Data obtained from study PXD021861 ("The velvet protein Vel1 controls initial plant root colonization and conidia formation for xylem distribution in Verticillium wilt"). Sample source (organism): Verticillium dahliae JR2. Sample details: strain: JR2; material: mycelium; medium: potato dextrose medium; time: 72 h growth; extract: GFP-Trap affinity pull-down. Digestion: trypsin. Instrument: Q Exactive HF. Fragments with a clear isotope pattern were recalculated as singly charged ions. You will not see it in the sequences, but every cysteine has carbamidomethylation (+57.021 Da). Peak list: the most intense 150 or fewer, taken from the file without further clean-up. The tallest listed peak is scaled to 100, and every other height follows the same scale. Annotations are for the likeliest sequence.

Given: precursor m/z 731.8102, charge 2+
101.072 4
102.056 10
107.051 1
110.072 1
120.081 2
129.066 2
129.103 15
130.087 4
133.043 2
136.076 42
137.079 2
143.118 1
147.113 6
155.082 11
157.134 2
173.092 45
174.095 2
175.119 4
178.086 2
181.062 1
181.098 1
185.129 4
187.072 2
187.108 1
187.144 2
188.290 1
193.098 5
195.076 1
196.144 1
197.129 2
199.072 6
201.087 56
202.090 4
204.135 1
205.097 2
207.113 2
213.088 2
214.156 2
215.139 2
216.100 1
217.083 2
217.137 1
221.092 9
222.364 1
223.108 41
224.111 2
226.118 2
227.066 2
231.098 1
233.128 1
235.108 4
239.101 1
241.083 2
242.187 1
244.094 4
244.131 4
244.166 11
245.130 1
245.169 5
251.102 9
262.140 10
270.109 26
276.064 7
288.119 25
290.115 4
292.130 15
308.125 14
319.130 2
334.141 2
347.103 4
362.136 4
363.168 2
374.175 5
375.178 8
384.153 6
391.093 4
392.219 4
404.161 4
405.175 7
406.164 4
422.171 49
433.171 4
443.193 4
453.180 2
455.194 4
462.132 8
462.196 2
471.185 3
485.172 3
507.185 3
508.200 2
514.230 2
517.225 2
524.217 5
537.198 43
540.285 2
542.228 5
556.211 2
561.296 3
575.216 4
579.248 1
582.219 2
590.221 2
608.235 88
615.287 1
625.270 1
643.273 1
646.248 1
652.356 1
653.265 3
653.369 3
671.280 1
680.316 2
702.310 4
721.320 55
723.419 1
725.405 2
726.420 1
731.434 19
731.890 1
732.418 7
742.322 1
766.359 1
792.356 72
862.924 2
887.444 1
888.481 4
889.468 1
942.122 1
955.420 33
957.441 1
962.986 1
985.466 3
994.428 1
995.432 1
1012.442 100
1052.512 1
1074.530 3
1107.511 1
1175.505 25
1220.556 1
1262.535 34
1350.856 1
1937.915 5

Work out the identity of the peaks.
147.113  y1+ +K
262.140  y2+ +D
422.171  y3+ +C
537.198  y4+ +D
608.235  y5+ +A
721.320  y6+ +I
792.356  y7+ +A
955.420  y8+ +Y
1012.442  y9+ +G
1175.505  y10+ +Y
1262.535  y11+ +S
201.087  b2+ +AE
288.119  b3+ +S
508.200  b5+ +YG
129.103  y1-H2O+
130.087  y1-NH3+
244.131  y2-H2O+
404.161  y3-H2O+
590.221  y5-H2O+
994.428  y9-H2O+
579.248  y10-H2O++
270.109  b3-H2O+
433.171  b4-H2O+
173.092  a2+
157.134  int AI-CO
185.129  int AI
187.072  int AD
193.098  int YG-CO
199.072  int ES-H2O
207.113  int YA-CO
217.083  int ES
221.092  int YG
223.108  int SY-CO
235.108  int YA
251.102  int SY
276.064  int DC
290.115  int SYG-H2O
292.130  int GYA
308.125  int SYG
347.103  int ADC
384.153  int YGY
391.093  int DCD
455.194  int YGYA
462.132  int ADCD
471.185  int SYGY
102.056  immonium E
133.043  immonium C(cam)
136.076  immonium Y
137.079  immonium Y M+1
174.095  a2+ M+1
202.090  b2+ M+1
224.111  int SY-CO M+1
995.432  y9-H2O+ M+1

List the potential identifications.
AESYGYAIADCDK (almost certain)

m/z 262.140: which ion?
m/z: 262.140 | Ion: y2+ | Description: the last 2 residues (DK), charge 1+

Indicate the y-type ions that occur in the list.
y1, y2, y3, y4, y5, y6, y7, y8, y9, y10 and y11.

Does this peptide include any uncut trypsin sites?
It has none.